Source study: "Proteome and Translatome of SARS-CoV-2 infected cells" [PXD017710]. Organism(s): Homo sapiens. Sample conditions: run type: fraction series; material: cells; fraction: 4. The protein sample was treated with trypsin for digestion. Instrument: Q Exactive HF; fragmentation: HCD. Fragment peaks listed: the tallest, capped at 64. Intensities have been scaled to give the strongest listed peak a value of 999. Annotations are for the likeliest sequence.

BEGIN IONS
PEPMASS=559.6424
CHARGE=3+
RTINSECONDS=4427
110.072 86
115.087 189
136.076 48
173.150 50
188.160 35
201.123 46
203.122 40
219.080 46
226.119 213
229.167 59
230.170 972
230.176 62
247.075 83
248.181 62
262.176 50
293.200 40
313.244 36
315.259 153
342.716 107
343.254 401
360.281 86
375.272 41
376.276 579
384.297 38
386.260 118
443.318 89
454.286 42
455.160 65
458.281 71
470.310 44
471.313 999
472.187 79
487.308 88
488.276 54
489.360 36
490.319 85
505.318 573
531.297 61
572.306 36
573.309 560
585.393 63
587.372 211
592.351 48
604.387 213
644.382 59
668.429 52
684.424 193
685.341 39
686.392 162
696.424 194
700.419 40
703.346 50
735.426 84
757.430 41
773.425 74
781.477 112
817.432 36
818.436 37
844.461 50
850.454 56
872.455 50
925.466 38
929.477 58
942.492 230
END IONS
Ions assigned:
376.276	y1+
505.318	y2+
604.387	y3+
735.426	y4+
850.454	y5+
343.254	b1+
471.313	b2+
696.424	b4+
942.492	b6+
487.308	y2-H2O+
454.286	b2-NH3+
925.466	b6-NH3+
315.259	a1+
443.318	a2+
668.429	a4+
219.080	internal-MD-CO
226.119	internal-QP
247.075	internal-MD
472.187	internal-PQMD
230.170	intact tag
Call: (tmt)-IQPQMDMVEK(tmt) [99%]
Mods: a TMT 6/10/11-plex tag on the N-terminus and a TMT 6/10/11-plex tag on K10 | Monoisotopic mass: 1675.9043 Da | Precursor error: +0.6 ppm | Intensity explained: 60% | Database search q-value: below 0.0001 | Precursor neutral mass: 1675.905 Da
Looks chimeric with: (tmt)-IDDIADGAVK(tmt)PPPNK(tmt) (4+, m/z 560.08): b2+ 458.281, y2+ 490.319, b3+ 573.309, y3+ 587.372, y4+ 684.424, b4+ 686.392, b5+ 757.430, y5+ 781.477, b6+ 872.455, b7+ 929.477